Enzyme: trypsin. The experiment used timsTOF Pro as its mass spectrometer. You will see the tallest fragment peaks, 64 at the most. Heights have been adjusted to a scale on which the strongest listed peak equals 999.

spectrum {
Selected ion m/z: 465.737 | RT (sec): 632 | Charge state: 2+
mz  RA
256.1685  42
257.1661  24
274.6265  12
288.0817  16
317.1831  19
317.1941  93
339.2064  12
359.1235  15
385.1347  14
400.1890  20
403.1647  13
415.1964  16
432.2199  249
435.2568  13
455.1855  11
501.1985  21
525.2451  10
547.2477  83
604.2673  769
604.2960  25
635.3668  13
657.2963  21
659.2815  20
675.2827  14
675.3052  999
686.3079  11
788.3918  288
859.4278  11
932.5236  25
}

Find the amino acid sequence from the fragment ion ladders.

The precursor appears at m/z 465.737 with charge 2+; its neutral mass is 929.459 Da.

y-ion series, C-terminus onward, starting at 19.018 (water plus a proton):
y 317.1941: +298.1763 = an unassigned stretch
y 432.2199: +115.0258 = D
y 547.2477: +115.0278 = D
y 604.2673: +57.0196 = G
y 675.3052: +71.0379 = A
y 788.3918: +113.0866 = L/I
y 859.4278: +71.0360 = A
Beyond the last y ion, up to the whole peptide (MH+): 71.04 = A

Reading, N- to C-terminus: AALAGDD{298.1763} (unresolved stretches are given as masses). Any L could be I.

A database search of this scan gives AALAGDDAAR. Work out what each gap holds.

The gap of 298.1763 is AAR, calculated 298.175.
The peptide's calculated mass is 929.457 Da.

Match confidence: secure
Annotation: y3 317.1941, y4 432.2199, y5 547.2477, y6 604.2673, y7 675.3052, y8 788.3918, y9 859.4278, b3 256.1685, y4-NH3 415.1964, y7-H2O 657.2963, int GDD 288.0817